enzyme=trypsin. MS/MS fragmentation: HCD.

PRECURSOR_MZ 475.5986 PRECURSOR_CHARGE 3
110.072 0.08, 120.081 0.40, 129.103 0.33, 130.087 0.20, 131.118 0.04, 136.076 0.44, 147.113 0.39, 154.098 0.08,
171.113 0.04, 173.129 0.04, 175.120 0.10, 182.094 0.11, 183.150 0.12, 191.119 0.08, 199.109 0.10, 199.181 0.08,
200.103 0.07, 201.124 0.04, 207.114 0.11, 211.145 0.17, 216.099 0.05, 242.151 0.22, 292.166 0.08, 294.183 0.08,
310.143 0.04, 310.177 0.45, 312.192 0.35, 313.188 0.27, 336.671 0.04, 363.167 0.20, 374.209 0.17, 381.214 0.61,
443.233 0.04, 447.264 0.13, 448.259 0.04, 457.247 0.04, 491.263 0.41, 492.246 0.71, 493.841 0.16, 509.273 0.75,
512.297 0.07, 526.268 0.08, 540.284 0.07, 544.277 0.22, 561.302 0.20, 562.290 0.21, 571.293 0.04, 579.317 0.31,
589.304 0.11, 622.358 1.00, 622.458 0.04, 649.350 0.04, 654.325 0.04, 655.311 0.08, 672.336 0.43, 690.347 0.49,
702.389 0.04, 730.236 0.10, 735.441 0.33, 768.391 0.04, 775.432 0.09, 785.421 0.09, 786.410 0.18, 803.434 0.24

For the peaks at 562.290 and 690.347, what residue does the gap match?
Here the gap is 128.057, a match for glutamine (Q) with its residue mass of 128.059.

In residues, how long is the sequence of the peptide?
12 amino acid residues.

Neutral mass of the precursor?
1423.774 Da, i.e. (m/z − 1.00728) × 3.

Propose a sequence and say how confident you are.
TPLYSQLLQAYK 0.99

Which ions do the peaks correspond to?
147.113: y1
310.177: y2
381.214: y3
509.273: y4
622.358: y5
735.441: y6
199.109: b2
312.192: b3
562.290: b5
690.347: b6
803.434: b7
129.103: y1-18
130.087: y1-17
292.166: y2-18
491.263: y4-18
492.246: y4-17
294.183: b3-18
457.247: b4-18
544.277: b5-18
672.336: b6-18
785.421: b7-18
786.410: b7-17
171.113: a2
775.432: a7
183.150: internal PL-28
200.103: internal QA
211.145: internal PL
216.099: internal SQ
242.151: internal QL
313.188: internal LQA
363.167: internal QAY
374.209: internal PLY
589.304: internal PLYSQ
702.389: internal PLYSQL
136.076: imm. Y

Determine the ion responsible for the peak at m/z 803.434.
m/z 803.434 = b7; the first 7 residues (TPLYSQL), charge 1+.